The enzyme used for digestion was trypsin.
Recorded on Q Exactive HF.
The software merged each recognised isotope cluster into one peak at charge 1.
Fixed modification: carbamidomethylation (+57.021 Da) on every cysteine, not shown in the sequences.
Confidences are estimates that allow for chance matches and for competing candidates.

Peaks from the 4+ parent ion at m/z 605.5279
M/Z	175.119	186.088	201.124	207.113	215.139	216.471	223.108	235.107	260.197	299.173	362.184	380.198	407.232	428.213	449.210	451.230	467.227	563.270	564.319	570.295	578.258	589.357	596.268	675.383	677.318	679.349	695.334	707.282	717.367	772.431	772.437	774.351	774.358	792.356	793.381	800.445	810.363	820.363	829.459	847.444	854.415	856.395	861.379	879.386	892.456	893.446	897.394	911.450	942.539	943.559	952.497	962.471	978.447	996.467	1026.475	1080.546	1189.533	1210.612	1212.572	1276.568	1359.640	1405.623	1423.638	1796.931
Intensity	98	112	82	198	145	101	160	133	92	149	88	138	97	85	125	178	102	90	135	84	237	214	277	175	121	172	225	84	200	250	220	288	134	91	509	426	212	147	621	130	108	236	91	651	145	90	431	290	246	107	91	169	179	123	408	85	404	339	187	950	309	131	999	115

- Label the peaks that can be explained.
  260.20 y2 +IK
407.23 y3 +M[+15.9949]
570.30 y4 +Y
717.37 y5 +F
854.42 y6 +H
911.45 y7 +G
1026.48 y8 +D
1189.53 y9 +Y
1276.57 y10 +S
1423.64 y11 +F
380.20 b3 +ELH
467.23 b4 +S
596.27 b5 +E
695.33 b6 +V
810.36 b7 +D
897.39 b8 +S
996.47 b9 +V
847.44 y7-CH4SO
962.47 y8-CH4SO
1359.64 y11-CH4SO
1405.62 y11-H2O
362.18 b3-H2O
449.21 b4-H2O
578.26 b5-H2O
677.32 b6-H2O
792.36 b7-H2O
879.39 b8-H2O
978.45 b9-H2O
563.27 b10-H2O++
1212.57 b11-H2O
215.14 a2
207.11 internal FS-CO
235.11 internal FS

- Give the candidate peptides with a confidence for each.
    ELHSEVDSVFSYDGHFYM[+15.9949]IK	99%

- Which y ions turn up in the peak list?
  y2, y3, y4, y5, y6, y7, y8, y9, y10 and y11.